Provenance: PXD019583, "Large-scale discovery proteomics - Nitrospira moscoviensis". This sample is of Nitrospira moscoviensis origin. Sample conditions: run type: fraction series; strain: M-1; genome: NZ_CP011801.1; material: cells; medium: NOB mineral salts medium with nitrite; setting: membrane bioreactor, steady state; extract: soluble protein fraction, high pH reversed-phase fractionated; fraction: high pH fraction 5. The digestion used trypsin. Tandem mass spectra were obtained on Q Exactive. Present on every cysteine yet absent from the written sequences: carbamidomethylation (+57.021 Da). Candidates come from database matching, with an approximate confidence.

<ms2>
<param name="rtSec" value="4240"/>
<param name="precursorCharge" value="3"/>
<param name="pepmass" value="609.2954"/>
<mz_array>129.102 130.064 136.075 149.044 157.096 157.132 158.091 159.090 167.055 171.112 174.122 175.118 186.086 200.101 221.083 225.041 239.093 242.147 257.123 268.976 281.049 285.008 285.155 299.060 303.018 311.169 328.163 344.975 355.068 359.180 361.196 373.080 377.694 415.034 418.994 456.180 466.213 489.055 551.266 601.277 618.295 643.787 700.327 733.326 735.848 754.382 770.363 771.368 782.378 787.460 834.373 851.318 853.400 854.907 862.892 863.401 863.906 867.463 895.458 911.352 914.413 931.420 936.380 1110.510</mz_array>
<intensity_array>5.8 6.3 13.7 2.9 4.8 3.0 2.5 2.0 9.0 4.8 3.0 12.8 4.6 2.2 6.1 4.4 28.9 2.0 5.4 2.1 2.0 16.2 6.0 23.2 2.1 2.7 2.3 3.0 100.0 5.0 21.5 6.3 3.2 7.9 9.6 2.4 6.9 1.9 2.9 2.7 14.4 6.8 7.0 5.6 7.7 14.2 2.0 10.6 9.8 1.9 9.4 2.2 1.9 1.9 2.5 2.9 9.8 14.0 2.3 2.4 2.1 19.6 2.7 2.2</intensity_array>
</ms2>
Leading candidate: unknown